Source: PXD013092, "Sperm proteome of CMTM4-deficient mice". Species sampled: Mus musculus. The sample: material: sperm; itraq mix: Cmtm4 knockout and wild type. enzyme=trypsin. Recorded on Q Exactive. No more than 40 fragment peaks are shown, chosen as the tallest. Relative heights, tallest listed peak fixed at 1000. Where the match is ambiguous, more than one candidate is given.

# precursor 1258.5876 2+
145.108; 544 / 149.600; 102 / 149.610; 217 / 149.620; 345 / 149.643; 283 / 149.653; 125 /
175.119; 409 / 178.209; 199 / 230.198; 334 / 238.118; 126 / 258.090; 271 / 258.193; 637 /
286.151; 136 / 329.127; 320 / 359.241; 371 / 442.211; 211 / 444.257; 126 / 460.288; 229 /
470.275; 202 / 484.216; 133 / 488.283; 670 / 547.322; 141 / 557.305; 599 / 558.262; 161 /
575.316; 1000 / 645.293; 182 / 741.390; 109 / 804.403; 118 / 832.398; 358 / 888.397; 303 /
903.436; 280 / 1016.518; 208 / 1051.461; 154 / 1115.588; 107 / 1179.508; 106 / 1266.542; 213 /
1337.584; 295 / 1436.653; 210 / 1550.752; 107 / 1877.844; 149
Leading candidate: [+144.1021]-LTESPC[+57.0215]ALVASQYGWSGNM[+15.9949]ER 0.90
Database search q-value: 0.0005; Species: Mus musculus; Stretches of unproven order: P5-C6, A10-E20
Annotation: 145.108 is whole tag, 175.119 is y1, 230.198 is a1, 258.090 is int(PC[+57.0215]), 258.193 is b1, 286.151 is y2-H2O, 329.127 is int(PC[+57.0215]A), 359.241 is b2, 442.211 is int(PC[+57.0215]AL), 460.288 is a3, 470.275 is b3-H2O, 488.283 is b3, 547.322 is a4, 557.305 is b4-H2O, 558.262 is y5-CH4SO, 575.316 is b4, 645.293 is y6-CH4SO, 804.403 is a6, 832.398 is b6, 888.397 is y8-CH4SO, 903.436 is b7, 1016.518 is b8, 1051.461 is y9-CH4SO, 1115.588 is b9, 1266.542 is y11-CH4SO, 1337.584 is y12-CH4SO, 1436.653 is y13-CH4SO